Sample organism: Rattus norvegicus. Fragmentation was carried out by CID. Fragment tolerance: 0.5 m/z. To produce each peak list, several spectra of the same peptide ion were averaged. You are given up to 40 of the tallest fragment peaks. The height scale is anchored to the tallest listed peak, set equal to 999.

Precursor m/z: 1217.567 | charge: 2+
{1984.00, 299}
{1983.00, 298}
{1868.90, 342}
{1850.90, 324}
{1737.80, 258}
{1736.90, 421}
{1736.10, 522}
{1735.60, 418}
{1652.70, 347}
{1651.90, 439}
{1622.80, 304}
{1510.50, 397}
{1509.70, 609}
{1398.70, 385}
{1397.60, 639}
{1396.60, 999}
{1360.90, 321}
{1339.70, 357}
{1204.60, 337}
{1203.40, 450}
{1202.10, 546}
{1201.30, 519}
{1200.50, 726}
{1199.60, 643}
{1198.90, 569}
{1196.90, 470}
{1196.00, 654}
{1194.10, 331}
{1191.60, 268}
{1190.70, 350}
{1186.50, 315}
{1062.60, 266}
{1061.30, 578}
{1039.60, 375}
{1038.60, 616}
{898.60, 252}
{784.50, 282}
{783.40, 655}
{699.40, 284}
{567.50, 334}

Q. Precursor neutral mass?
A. The expression (m/z − 1.00728) × 2 evaluates to 2433.119 Da.

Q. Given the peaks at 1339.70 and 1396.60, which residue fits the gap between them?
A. gap=56.90; residue=glycine (G); residue mass=57.02

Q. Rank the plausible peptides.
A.
  WKGPDDLLLGMFYDTDDASFK - 0.99

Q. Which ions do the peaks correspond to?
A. y5 567.50; b6 699.40; y7 783.40; y8 898.60; b9 1038.60; b9 iso1 1039.60; y9 1061.30; y11 1339.70; y12 1396.60; y12 iso1 1397.60; y13 1509.70; y13 iso1 1510.50; y14 1622.80; b14 1651.90; y15 1736.10; y15 iso1 1736.90; y16 1850.90; b17 1983.00; b17 iso1 1984.00

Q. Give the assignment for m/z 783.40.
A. m/z 783.40 is assigned as y7, that is, the last 7 residues (TDDASFK), charge 1+.